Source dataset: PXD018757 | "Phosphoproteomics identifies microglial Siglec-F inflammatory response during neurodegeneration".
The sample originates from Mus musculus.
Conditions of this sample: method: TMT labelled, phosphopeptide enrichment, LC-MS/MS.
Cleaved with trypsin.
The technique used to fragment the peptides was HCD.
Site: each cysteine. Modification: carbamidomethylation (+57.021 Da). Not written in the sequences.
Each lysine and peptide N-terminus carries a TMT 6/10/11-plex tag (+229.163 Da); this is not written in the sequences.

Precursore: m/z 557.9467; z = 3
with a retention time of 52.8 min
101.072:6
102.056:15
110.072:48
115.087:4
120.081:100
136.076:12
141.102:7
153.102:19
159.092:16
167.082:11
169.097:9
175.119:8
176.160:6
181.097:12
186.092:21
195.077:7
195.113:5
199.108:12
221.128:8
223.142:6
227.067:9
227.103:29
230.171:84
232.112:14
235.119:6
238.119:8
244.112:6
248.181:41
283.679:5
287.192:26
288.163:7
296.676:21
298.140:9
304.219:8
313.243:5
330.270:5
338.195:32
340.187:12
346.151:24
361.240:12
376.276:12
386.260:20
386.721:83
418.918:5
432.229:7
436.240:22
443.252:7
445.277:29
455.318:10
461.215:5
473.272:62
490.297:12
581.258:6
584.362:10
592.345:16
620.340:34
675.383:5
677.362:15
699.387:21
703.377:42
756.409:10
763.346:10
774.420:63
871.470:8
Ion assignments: {"102.056": "E immonium", "120.081": "F immonium", "159.092": "W immonium", "230.171": "whole tag", "287.192": "b1", "436.240": "y6++", "445.277": "a2", "473.272": "b2", "584.362": "internal PKE", "592.345": "a3", "620.340": "b3", "677.362": "y4", "699.387": "internal PKED", "703.377": "b4-H3PO4", "756.409": "y5-H2O", "774.420": "y5", "871.470": "y6"}
Best match: GWFT[Phospho]PPKEDG (near certain)
Modified residues: phosphorylation on T4
Chemical formula: C69[13C]8H113N14[15N]2O23P
Theoretical neutral mass: 1670.8111 Da
Precursor error: +4.3 ppm
Intensity explained: 47%
Protein: Expressed sequence AA414768 (AA414768, A0ABJ3HP67)
Location: 378-387
Order not fixed by the main ion series: K7-G10